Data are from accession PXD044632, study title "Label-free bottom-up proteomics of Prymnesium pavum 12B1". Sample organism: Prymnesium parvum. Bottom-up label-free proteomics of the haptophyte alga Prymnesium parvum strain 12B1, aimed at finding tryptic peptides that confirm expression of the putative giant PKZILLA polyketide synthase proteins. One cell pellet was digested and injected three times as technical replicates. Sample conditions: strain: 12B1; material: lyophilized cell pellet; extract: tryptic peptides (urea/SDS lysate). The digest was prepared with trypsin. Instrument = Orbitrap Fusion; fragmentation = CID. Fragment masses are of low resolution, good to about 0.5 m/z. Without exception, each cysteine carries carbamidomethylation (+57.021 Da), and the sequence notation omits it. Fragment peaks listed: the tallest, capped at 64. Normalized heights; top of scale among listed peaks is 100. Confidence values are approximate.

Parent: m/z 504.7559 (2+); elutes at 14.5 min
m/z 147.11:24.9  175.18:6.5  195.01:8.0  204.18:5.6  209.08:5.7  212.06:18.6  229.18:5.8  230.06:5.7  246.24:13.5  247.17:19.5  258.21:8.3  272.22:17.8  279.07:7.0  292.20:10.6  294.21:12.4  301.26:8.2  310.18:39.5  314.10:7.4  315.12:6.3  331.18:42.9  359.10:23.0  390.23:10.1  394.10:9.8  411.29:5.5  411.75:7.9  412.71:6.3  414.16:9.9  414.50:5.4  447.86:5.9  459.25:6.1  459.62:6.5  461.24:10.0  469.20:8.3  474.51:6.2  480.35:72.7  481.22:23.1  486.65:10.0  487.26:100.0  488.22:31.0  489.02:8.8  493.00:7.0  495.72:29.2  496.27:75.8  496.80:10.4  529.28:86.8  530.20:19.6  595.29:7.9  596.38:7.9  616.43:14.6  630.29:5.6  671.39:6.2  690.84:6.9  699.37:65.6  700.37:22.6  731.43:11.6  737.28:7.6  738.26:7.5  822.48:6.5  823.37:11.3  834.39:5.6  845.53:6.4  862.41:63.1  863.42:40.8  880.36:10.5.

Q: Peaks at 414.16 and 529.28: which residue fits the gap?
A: The distance between the peaks is 115.12, which fits the residue mass of aspartate (D), 115.03.

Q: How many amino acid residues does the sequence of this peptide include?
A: A total of 8 residues.

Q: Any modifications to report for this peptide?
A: No, nothing to report.

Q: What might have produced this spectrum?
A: RQEDGLYK, 0.90

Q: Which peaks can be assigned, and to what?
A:
147.11	y1+
292.20	y2-H2O+
310.18	y2+
414.16	b3+
480.35	y4+
481.22	y4+ 13C
495.72	parent-H2O++
529.28	b4+
530.20	b4+ 13C
595.29	y5+
671.39	a6+
699.37	b6+
700.37	b6+ 13C
845.53	b7-NH3+
862.41	b7+
863.42	b7+ 13C

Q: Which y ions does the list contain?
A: y1, y2, y4 and y5.

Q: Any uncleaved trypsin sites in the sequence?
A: 1, namely after R1.

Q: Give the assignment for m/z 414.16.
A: The ion b3+ gives the peak at m/z 414.16; it corresponds to the first 3 residues (RQE), charge 1+.